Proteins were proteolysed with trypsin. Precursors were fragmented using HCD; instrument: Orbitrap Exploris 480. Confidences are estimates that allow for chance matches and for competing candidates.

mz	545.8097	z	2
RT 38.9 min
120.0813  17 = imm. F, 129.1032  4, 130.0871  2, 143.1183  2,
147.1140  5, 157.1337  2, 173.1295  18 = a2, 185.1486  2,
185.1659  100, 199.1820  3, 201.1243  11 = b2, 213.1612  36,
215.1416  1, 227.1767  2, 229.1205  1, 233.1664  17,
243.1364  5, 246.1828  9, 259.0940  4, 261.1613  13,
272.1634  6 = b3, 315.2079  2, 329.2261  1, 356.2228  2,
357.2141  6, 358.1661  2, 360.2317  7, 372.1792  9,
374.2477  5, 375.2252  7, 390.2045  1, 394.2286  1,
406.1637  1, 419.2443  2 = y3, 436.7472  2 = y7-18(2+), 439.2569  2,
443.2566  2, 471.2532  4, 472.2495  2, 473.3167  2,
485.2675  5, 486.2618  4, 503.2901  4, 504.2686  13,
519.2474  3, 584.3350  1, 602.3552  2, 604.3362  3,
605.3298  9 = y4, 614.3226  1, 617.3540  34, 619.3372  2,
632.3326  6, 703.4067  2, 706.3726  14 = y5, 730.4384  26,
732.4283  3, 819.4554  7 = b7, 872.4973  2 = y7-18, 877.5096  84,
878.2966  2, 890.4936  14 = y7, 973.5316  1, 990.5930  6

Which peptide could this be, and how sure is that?
SLALTWFPR
Estimated confidence: 0.99
Likely also present: VIFLLEEVK, charge 2, m/z 545.34; its peaks: 147.11: y1, 213.16: b2, 246.18: y2, 360.23: b3, 375.23: y3, 473.32: b4, 504.27: y4, 617.35: y5, 730.44: y6, 877.51: y7, 990.59: y8